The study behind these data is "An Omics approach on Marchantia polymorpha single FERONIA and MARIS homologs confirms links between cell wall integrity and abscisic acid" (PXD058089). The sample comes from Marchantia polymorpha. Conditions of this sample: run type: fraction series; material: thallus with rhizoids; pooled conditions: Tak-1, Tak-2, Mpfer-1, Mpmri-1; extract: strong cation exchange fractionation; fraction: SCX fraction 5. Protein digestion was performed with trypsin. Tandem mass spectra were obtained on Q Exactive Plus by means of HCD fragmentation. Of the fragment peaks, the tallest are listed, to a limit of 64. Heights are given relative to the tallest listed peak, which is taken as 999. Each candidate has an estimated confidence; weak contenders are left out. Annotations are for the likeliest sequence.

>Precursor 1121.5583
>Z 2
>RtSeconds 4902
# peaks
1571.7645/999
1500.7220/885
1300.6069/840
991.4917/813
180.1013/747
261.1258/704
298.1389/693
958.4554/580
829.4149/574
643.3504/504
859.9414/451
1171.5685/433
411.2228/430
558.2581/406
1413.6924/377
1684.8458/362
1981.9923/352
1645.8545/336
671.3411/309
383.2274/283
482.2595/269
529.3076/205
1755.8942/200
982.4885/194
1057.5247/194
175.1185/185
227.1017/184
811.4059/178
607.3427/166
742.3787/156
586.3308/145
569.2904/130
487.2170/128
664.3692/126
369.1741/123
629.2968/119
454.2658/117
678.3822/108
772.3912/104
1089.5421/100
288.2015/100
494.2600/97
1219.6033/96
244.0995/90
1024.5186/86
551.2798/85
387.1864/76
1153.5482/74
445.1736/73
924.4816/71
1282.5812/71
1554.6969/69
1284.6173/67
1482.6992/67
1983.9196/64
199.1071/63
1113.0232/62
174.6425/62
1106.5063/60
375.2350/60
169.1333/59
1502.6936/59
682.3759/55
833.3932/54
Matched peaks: 175.12 is y1 +R, 288.20 is y2 +L, 375.24 is y3 +S, 529.31 is y5 +PG, 586.33 is y6 +G, 643.35 is y7 +G, 772.39 is y8 +E, 958.46 is y10 +EG, 1057.52 is y11 +V, 1171.57 is y12 +N, 1300.61 is y13 +E, 1500.72 is y15 +SI, 1571.76 is y16 +A, 1684.85 is y17 +I, 1755.89 is y18 +A, 1981.99 is y20 +PE, 991.49 is y20 2+, 261.13 is b2 +LM[+15.9949], 487.22 is b4 +PE, 558.26 is b5 +A, 671.34 is b6 +I, 742.38 is b7 +A, 829.41 is b8 +S, 1413.69 is b13, 1153.55 is y12-H2O, 982.49 is y20-H2O 2+, 494.26 is b5-CH4SO, 607.34 is b6-CH4SO, 678.38 is b7-CH4SO, 811.41 is b8-H2O, 924.48 is b9-H2O, 199.11 is internal-PE-CO, 227.10 is internal-PE, 298.14 is internal-PEA, 411.22 is internal-PEAI, 445.17 is internal-M[+15.9949]PEA, 482.26 is internal-PEAIA, 569.29 is internal-PEAIAS
Peptide call: LM[+15.9949]PEAIASIENVEGEGGPGSLR [high, 99%]
Elemental formula: C94H156N26O35S; Calculated monoisotopic mass: 2241.0947 Da; Precursor error: +3.3 ppm; Bonds covered: 18 of 21; Protein: Bet v I/Major latex protein domain-containing protein (AXG93_4776s1200, A0A176VV36); Location: 31-52; Protein's organism: Marchantia polymorpha; Neutral mass: 2241.102 Da; Order not shown by the fragments: L1-M2, P3-E4, P18-G19